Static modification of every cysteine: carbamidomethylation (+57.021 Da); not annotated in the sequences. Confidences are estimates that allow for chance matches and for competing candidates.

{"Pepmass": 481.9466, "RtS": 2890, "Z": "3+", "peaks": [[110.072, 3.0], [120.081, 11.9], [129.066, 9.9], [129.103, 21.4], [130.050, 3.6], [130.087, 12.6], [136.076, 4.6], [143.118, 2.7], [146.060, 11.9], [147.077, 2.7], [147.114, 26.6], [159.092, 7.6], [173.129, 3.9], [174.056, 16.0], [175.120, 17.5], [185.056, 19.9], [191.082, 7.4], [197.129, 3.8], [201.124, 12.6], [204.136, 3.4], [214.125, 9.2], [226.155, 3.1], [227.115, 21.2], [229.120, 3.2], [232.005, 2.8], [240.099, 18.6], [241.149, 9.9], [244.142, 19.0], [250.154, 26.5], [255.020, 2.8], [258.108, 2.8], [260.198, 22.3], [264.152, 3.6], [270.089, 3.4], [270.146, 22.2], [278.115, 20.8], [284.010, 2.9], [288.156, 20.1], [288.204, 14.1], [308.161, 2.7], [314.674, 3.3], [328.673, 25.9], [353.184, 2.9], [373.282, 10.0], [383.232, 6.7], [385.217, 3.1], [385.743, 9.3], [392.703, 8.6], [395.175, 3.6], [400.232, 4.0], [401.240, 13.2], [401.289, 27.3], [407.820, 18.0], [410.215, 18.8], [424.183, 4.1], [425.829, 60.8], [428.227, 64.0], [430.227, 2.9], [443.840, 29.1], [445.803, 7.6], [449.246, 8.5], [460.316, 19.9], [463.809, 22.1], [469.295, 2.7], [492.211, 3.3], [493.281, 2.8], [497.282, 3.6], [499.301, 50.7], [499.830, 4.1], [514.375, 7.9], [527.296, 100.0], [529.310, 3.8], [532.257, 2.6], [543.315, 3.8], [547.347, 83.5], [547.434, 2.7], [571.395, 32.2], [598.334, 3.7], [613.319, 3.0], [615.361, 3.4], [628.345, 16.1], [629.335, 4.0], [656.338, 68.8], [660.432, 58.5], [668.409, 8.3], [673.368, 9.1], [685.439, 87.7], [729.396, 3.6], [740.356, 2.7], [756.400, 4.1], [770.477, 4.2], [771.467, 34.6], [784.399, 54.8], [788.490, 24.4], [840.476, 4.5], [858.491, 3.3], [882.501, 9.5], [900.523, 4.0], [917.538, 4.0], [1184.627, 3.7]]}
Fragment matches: y1-H2O = 129.103; y1-NH3 = 130.087; y1 = 147.114; LS-CO internal = 173.129; LS internal = 201.124; b2-NH3 = 227.115; VE internal = 229.120; EQ-H2O internal = 240.099; b2 = 244.142; EQ internal = 258.108; y2 = 260.198; b5^2+ = 264.152; LSS-H2O internal = 270.146; LSS internal = 288.156; b6^2+ = 328.673; y3 = 373.282; y7-H2O^2+ = 385.743; b7^2+ = 392.703; a4 = 400.232; LSSL internal = 401.240; b4-H2O = 410.215; b4 = 428.227; b8^2+ = 449.246; y4 = 460.316; a5 = 499.301; b5 = 527.296; y10-H2O^2+ = 543.315; y5 = 547.347; a6 = 628.345; b6 = 656.338; y6 = 660.432; a7 = 756.400; y7-H2O = 770.477; y7-NH3 = 771.467; b7 = 784.399; y7 = 788.490; y8 = 917.538; b11 = 1184.627
Top hit: SRPSVEQLSSLIK (confidence 99%)
PTMs: none; Precursor mass error: +6.0 ppm; Intensity explained: 59%; Protein match: Trafficking protein particle complex subunit 8 (TRAPPC8, Q9Y2L5); Residues: 1299-1311; Species: Homo sapiens

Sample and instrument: Organism: Homo sapiens. MS/MS fragmentation: HCD.